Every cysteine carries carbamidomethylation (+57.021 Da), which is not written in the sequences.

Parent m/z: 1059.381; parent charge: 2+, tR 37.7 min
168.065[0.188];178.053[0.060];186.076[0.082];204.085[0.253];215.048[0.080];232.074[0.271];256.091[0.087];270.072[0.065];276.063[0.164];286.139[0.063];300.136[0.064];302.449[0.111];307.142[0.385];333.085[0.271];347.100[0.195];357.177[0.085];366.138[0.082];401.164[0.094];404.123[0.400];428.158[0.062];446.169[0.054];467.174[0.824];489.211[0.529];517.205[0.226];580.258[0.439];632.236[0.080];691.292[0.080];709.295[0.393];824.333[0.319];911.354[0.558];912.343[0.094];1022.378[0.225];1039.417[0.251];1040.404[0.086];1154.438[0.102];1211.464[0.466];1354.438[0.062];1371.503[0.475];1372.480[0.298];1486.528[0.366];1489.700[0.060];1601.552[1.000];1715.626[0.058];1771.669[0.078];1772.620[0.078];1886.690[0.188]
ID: ACDGIN[Deamidated]DCGDQSDELCCK
Confidence: 99%
Modified residues: deamidation on N6
Matched intensity: 81%
Backbone bonds with an ion: 15 of 17
Source protein: Complement factor I (CFI, P05156)
Residues: 240-257
Order not fixed by the main ion series: A1-C2, C17-K18
Annotation: 232.07 [b2], 276.06 [int CD], 286.14 [int DGI], 307.14 [y2], 333.09 [int CDG], 347.10 [b3], 401.16 [int DGIN[Deamidated]], 404.12 [b4], 446.17 [int CDGI], 467.17 [y3], 489.21 [a5], 517.21 [b5], 580.26 [y4], 632.24 [b6], 691.29 [y5-18], 709.30 [y5], 824.33 [y6], 911.35 [y7], 1022.38 [y8-17], 1039.42 [y8], 1154.44 [y9], 1211.46 [y10], 1371.50 [y11], 1486.53 [y12], 1601.55 [y13], 1771.67 [y15], 1886.69 [y16]

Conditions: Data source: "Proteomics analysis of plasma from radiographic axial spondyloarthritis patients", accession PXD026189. Species of origin: Homo sapiens. Conditions of this sample: material: depleted plasma; treatment: adalimumab; clinical group: axial spondyloarthritis, non-responder. The protease used was trypsin. MS instrument: Q Exactive HF.